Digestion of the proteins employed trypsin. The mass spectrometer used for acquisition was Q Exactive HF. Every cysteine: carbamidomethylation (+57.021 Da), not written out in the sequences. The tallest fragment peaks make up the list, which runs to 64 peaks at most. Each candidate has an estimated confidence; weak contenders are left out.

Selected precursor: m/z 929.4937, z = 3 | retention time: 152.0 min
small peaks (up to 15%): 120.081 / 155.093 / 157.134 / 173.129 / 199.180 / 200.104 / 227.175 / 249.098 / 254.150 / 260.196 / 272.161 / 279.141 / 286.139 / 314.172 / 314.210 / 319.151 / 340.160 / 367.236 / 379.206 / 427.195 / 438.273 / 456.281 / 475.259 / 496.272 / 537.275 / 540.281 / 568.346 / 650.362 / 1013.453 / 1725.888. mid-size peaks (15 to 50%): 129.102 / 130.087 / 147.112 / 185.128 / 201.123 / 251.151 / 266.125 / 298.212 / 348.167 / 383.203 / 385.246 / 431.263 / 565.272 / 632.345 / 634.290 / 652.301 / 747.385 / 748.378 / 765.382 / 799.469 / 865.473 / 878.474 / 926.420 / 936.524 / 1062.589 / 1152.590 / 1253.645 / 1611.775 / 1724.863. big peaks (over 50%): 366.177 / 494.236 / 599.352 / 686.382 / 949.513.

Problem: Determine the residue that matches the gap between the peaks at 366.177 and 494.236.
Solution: It works out to 128.059, which fits glutamine (Q) (residue mass 128.059).

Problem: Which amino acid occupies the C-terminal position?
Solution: Lysine (K)

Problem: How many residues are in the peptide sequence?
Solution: 27 amino acid residues.

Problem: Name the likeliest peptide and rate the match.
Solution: DIHQASILAILGDSVTTDHISPAGNIK, very high, 99%

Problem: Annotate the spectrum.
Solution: y(1)-H2O at 129.10, y(1)-NH3 at 130.09, y(1) at 147.11, LA-CO internal at 157.13, LA internal at 185.13, IL-CO internal at 199.18, QA internal at 200.10, a(2) at 201.12, IL internal at 227.18, IH internal at 251.15, ASI-H2O internal at 254.15, y(2) at 260.20, HQ internal at 266.13, ASI internal at 272.16, LGD internal at 286.14, ILA internal at 298.21, SIL internal at 314.21, PAGN internal at 340.16, b(3)-H2O at 348.17, b(3) at 366.18, IHQ internal at 379.21, b(7)++ at 383.20, ASIL internal at 385.25, y(4) at 431.26, b(9)++ at 475.26, b(4) at 494.24, a(5) at 537.28, b(5) at 565.27, y(6) at 599.35, b(6)-H2O at 634.29, b(6) at 652.30, y(7) at 686.38, b(7)-H2O at 747.39, b(7) at 765.38, y(8) at 799.47, b(8) at 878.47, y(9) at 936.52, b(9) at 949.51, b(10) at 1062.59, y(11) at 1152.59, y(12) at 1253.65, y(16) at 1611.78, y(17) at 1724.86

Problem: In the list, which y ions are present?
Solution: y1, y2, y4, y6, y7, y8, y9, y11, y12, y16 and y17.